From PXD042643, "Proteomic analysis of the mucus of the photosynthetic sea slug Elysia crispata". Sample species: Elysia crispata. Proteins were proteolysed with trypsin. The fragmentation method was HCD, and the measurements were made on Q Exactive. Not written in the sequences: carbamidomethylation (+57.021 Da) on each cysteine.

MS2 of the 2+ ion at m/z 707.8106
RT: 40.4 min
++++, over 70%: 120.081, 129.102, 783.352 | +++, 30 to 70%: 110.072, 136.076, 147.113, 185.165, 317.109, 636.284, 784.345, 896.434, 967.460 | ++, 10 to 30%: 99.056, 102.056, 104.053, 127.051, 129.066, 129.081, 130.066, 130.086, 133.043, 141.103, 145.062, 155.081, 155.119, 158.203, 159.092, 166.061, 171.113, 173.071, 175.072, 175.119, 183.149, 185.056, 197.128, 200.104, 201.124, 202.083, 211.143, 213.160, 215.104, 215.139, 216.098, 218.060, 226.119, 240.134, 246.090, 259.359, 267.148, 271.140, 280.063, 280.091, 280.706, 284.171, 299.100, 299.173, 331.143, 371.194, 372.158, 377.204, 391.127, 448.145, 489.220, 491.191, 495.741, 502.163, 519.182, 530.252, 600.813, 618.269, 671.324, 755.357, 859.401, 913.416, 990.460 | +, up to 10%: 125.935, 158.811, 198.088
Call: DSNMALFGSDTEK, 0.99
PTMs: none
Molecular formula: C58H91N15O24S
Error: -1.1 ppm
Share of listed intensity explained: 39%
Bonds covered: 7 of 12
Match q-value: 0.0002
Protein: Actin-modulator (RRG08_012697, A0AAE1DWH0)
Position in protein: 14-26
Organism: Elysia crispata
Observed mass: 1413.607 Da
Residues the ladder does not order: D1-N3, G8-D10, T11-E12
Assignments:
| m/z | ion |
|---|---|
| 102.056 | imm. E |
| 104.053 | imm. M |
| 120.081 | imm. F |
| 129.102 | y1-H2O |
| 130.086 | y1-NH3 |
| 147.113 | y1 |
| 175.072 | a2 |
| 185.056 | b2-H2O |
| 299.100 | b3-H2O |
| 317.109 | b3 |
| 377.204 | y3 |
| 448.145 | b4 |
| 491.191 | a5 |
| 502.163 | b5-NH3 |
| 519.182 | b5 |
| 618.269 | y6-H2O |
| 636.284 | y6 |
| 783.352 | y7 |
| 896.434 | y8 |